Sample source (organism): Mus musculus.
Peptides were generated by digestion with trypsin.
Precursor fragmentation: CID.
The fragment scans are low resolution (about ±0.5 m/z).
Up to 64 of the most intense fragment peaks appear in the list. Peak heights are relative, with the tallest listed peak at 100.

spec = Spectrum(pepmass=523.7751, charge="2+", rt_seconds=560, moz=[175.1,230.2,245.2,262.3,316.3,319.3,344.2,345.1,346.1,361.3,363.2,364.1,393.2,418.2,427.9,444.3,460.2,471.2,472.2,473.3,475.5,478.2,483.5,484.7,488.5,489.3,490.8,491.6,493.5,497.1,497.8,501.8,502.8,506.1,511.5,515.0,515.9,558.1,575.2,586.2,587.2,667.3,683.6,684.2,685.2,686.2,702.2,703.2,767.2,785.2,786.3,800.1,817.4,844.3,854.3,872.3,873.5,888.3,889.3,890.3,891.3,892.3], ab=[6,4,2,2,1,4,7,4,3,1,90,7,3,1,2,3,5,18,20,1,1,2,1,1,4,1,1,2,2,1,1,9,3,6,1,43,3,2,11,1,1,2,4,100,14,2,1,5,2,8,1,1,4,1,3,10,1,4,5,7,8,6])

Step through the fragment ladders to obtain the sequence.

Neutral precursor mass: 1045.536 Da, from m/z 523.7751 at charge 2+.

y ions, from the C-terminus, starting at water plus a proton (19.018):
y1 175.1: +156.1 = R
y3 363.2: +188.1 = a gap that fits G + M, or S + T (order open)
y5 575.2: +212.0 = a gap that fits D + P, or L/I + V (order open)
y6 703.2: +128.0 = Q
Interval from the last y ion to the full peptide (MH+): 343.3 = N with the terminal +229.16

b-ion series, N-terminus onward, starting at 1.007 (a proton):
b1 344.2: +343.2 = N with the terminal +229.16
b2 472.2: +128.0 = Q
b4 684.2: +212.0 = a gap that fits D + P, or L/I + V (order open)
b5 785.2: +101.0 = T
b6 872.3: +87.1 = S
Last b ion to MH+ minus water: 156.2 = R

Putting the steps together: [TMT6plex]-NQ<212.0>TSR. This is not a full sequence.

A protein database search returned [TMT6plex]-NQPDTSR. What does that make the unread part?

212.0: PD, 212.080 by calculation
The whole peptide comes to 1045.536 Da, against 1045.536 measured.

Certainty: 0.99
Marked peaks:
684.2  b4
363.2  y3
515.0  precursor-H2O++
472.2  b2
685.2  b4 M+1
575.2  y5
872.3  b6
785.2  b5
344.2  b1
364.1  y3 M+1
175.1  y1
703.2  y6
460.2  y4-H2O
854.3  b6-H2O
444.3  a2
558.1  y5-NH3
786.3  b5 M+1
873.5  b6 M+1
473.3  b2 M+1